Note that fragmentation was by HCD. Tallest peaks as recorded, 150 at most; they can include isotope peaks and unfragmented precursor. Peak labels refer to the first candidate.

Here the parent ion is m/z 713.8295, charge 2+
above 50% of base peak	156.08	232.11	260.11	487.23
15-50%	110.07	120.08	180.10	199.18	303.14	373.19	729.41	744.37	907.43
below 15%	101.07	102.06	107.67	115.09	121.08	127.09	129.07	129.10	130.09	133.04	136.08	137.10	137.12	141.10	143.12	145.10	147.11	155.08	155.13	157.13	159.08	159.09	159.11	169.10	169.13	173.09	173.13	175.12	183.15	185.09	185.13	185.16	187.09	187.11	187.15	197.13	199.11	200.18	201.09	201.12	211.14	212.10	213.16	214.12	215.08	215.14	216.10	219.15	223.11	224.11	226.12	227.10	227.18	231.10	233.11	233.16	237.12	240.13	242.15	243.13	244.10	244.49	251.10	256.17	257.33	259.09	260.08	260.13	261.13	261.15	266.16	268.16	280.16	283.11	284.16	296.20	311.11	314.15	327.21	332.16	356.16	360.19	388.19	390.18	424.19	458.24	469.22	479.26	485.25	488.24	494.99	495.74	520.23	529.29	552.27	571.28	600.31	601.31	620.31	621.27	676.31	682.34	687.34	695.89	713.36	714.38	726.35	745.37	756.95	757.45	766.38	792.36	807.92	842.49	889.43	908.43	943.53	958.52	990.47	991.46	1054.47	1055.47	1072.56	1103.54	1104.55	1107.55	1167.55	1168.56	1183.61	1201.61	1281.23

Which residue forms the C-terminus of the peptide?
H, histidine.

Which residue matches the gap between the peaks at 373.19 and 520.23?
Delta = 147.04; match: methionine (M) with oxidation (residue mass 147.04).

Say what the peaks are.
y1 at 156.08 | y2 at 303.14 | y3 at 390.18 | y4 at 487.23 | y5 at 600.31 | y6 at 687.34 | y7 at 744.37 | y8 at 907.43 | y9 at 1054.47 | y10 at 1167.55 | b2 at 260.11 | b3 at 373.19 | b4 at 520.23 | y4-H2O at 469.22 | y7-H2O at 726.35 | y9-CH4SO at 990.47 | b6-CH4SO at 676.31 | a1 at 133.04 | a2 at 232.11 | internal-SL-CO at 173.13 | internal-LP-CO at 183.15 | internal-PS at 185.09 | internal-VL-CO at 185.16 | internal-SL at 201.12 | internal-LP at 211.14 | internal-VL at 213.16 | internal-LM[+15.9949] at 261.13 | internal-M[+15.9949]Y-CO at 283.11 | internal-M[+15.9949]Y at 311.11 | internal-PSF-H2O at 314.15 | internal-PSF at 332.16 | internal-LM[+15.9949]Y at 424.19 | imm. H at 110.07 | imm. F at 120.08 | imm. Y at 136.08 | imm. F 13C at 121.08 | a2 13C at 233.11 | y4 13C at 488.24 | y5 13C at 601.31 | y7 13C at 745.37 | y8 13C at 908.43 | y9-CH4SO 13C at 991.46 | y9 13C at 1055.47 | y10 13C at 1168.56

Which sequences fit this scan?
C[+57.0215]VLM[+15.9949]YGSLPSFH (0.99)

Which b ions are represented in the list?
b2, b3 and b4.

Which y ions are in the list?
y1, y2, y3, y4, y5, y6, y7, y8, y9 and y10.